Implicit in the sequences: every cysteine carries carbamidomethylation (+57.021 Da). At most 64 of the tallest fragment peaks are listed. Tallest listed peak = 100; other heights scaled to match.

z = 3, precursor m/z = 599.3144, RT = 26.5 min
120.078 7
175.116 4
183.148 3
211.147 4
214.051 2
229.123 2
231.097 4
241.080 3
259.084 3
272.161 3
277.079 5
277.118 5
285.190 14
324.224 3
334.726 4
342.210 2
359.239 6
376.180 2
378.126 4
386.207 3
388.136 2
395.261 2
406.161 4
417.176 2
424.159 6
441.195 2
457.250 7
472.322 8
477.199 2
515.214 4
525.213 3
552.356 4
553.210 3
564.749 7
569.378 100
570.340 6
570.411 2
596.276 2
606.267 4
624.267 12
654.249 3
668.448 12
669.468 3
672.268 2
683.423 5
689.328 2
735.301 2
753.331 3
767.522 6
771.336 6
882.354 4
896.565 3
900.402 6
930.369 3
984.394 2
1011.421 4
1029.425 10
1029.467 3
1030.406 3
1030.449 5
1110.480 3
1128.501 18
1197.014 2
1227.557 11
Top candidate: VTM[+15.9949]EFFEEVVPLLAR
Estimated probability: 99%
Mods: oxidation on M3
Formula: C83H130N18O24S
Error: -0.7 ppm
Matched intensity: 66%
Bond coverage: 10 of 14
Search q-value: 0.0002
Annotated peaks: 175.116 is y1, 359.239 is y3, 472.322 is y4, 569.378 is y5, 285.190 is y5^2+, 668.448 is y6, 334.726 is y6^2+, 767.522 is y7, 896.565 is y8, 477.199 is b4, 624.267 is b5, 771.336 is b6, 1029.425 is b8, 1128.501 is b9, 1227.557 is b10, 342.210 is y3-NH3, 552.356 is y5-NH3, 606.267 is b5-H2O, 753.331 is b6-H2O, 882.354 is b7-H2O, 1011.421 is b8-H2O, 1110.480 is b9-H2O, 596.276 is a5, 277.118 is int EF, 406.161 is int FEE, 120.078 is imm(F)

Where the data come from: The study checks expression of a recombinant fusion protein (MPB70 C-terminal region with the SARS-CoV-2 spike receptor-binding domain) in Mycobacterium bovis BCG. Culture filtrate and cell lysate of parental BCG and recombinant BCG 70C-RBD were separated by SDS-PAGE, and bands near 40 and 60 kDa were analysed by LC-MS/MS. Recorded for this sample: organism: Mycobacterium bovis BCG; medium: Sauton medium; extract: SDS-PAGE gel band, in-gel trypsin digest. Digest: trypsin. The measurements were made on TripleTOF 5600.